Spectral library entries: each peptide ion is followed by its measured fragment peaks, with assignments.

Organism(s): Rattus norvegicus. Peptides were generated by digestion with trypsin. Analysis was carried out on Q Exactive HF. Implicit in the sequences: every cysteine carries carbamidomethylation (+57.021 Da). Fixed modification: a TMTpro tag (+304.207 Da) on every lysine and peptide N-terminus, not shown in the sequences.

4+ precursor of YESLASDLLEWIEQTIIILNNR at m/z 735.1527
110.071 15
120.081 39
136.076 11 immonium Y
159.092 26 immonium W
175.119 13 y1
187.144 11 int TI-CO
199.180 6 int LL-CO
201.124 10 int SL
212.103 7
215.139 7 int TI
227.175 7 int LL
227.339 6
229.118 6 int DL
230.170 8
242.150 6
243.134 14 int LE
272.176 11
305.215 14 tag ion
341.146 8
348.257 76
366.268 17
386.179 6 y3-NH3
388.288 9
390.216 16
392.246 10
399.222 17
403.205 21 y3
411.203 6 int LEW-H2O
429.214 11 int LEW
446.234 6
451.319 21
468.277 9 b1
516.289 37 y4
526.765 8
533.821 7 y9-H2O^2
564.311 7
590.708 6
597.321 14 b2
604.380 6
629.373 52 y5
633.395 7
648.854 9
660.396 11
666.343 30 b3-H2O
677.398 13
683.348 7
684.353 68 b3
742.457 100 y6
769.442 7 a4
779.426 9 b4-H2O
795.421 9
797.436 61 b4
855.540 35 y7
868.473 54 b5
882.436 6
956.589 28 y8
1070.532 57 b7
1084.647 23 y9
1183.618 37 b8
1195.675 12 y10-H2O
1213.689 38 y10
1326.782 20 y11
1425.747 11 b10
1438.860 10
Conf.: 0.99